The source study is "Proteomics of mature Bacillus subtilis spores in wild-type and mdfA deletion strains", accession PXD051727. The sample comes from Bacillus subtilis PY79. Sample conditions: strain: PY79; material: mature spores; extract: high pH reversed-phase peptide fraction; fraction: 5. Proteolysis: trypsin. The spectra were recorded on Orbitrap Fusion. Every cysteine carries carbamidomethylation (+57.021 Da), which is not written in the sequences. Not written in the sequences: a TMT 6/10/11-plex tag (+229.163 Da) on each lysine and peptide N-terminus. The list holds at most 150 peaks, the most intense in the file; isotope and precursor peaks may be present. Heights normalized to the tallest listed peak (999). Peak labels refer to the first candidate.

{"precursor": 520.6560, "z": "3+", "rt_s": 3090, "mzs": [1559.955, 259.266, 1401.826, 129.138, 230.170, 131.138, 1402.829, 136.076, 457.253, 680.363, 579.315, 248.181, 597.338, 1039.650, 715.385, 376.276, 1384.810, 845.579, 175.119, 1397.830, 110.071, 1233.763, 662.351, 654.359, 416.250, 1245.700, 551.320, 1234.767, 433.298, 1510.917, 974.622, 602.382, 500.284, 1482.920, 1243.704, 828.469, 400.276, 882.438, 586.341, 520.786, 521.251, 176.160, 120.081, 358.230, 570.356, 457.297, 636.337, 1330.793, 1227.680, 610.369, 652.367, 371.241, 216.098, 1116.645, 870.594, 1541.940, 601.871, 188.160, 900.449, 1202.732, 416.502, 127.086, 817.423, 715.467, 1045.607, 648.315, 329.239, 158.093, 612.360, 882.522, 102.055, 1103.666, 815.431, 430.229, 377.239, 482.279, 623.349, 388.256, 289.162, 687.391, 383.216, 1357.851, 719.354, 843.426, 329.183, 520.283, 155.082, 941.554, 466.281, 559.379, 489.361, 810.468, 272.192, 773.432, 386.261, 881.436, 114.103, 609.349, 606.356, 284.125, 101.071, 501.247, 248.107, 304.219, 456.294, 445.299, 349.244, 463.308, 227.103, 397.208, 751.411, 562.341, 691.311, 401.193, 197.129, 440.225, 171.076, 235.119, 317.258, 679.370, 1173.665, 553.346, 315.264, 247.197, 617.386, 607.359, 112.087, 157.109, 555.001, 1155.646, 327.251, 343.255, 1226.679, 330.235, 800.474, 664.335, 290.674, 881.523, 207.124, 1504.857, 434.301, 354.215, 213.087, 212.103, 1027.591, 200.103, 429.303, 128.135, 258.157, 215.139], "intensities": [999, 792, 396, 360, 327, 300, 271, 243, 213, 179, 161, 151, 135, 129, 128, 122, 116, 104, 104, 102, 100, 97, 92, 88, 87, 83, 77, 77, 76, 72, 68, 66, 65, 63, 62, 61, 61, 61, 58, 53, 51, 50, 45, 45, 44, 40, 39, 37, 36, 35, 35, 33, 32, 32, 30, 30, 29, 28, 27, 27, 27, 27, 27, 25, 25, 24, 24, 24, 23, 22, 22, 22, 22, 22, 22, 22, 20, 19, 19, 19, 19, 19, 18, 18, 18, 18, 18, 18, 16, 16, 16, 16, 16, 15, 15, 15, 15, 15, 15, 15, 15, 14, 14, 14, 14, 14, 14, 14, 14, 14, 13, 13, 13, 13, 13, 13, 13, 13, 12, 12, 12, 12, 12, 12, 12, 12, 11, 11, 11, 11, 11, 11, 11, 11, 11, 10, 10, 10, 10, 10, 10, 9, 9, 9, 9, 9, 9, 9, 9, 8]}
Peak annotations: 175.12 -> y1+, 845.58 -> y5+, 974.62 -> y6+, 1103.67 -> y7+, 1202.73 -> y8+, 601.87 -> y8++, 358.23 -> b1+, 457.30 -> b2+, 586.34 -> b3+, 715.39 -> b4+, 828.47 -> b5+, 941.55 -> b6+, 157.11 -> y1-H2O+, 158.09 -> y1-NH3+, 602.38 -> y3-NH3+, 715.47 -> y4-NH3+, 330.24 -> a1+, 429.30 -> a2+, 687.39 -> a4+, 800.47 -> a5+, 1559.96 -> p+, 101.07 -> Imm-Q, 102.06 -> Imm-E, 112.09 -> Imm-R-NH3, 230.17 -> intact tag, 128.14 -> reporter ion, 129.14 -> reporter ion, 131.14 -> reporter ion
Sequence: QVEELLSKR [fairly high]
Bonds covered: 7 of 8
Protein: Uncharacterized protein YjcH (yjcH, O31630)
Protein positions: 58-66
Protein's organism: Bacillus subtilis